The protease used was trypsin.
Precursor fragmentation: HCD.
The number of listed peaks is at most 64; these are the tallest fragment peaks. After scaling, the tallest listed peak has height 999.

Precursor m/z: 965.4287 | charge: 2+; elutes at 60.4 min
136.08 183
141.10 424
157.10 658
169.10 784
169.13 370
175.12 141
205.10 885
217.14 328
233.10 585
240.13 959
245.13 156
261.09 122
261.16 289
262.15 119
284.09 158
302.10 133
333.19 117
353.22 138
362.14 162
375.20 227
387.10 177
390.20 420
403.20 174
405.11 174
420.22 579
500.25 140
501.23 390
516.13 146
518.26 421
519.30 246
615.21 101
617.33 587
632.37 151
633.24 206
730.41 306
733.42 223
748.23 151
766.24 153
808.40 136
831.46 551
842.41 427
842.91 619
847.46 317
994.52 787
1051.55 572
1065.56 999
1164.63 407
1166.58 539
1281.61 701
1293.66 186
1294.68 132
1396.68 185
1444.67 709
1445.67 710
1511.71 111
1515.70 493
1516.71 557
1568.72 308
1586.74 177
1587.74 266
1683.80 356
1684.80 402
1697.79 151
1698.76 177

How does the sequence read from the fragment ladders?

Precursor at m/z 965.4287 and 2+, hence neutral mass 1928.843 Da.

y series, C-terminal end first, starting from the mass of water plus a proton (19.018):
y 261.16: +242.14 = possibly E + L/I, or K + N (order not shown)
y 390.20: +129.04 = E
y 518.26: +128.06 = Q
y 617.33: +99.07 = V
y 730.41: +113.08 = L/I
y 831.46: +101.05 = T
y 994.52: +163.06 = Y
y 1065.56: +71.04 = A
y 1164.63: +99.07 = V
y 1293.66: +129.03 = E
y 1396.68: +103.02 = C
y 1511.71: +115.03 = D
y 1568.72: +57.01 = G
Final y -> MH+: 361.13 = residues not identified by this step

Stepping through the b ions from the N-terminus, beginning from a proton (1.007):
b2 233.10: +232.09 = possibly M + T (order not shown)
b3 362.14: +129.04 = E
b 766.24: +404.10 = residues not identified by this step

Sequence with mass gaps: <232.09>EGDCEVAYTLVQE<242.14>. Each L may be isoleucine.

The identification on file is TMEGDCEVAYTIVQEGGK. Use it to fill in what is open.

232.09: TM, 232.088 by calculation
242.14: GGK, 242.138 by calculation
Whole peptide: calculated 1928.850 Da, measured 1928.843.

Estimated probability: 0.90
Peak labels:
imm. Y 136.08
a2+ 205.10
b2+ 233.10
y3+ 261.16
int EGD-H2O 284.09
int EGD 302.10
b3+ 362.14
y4+ 390.20
int EGDC 405.11
y5-H2O+ 500.25
y5-NH3+ 501.23
y5+ 518.26
y6+ 617.33
y7+ 730.41
b7-H2O+ 748.23
b7+ 766.24
y8+ 831.46
y9+ 994.52
y10+ 1065.56
y11+ 1164.63
y12+ 1293.66
y13+ 1396.68
y14+ 1511.71
y15+ 1568.72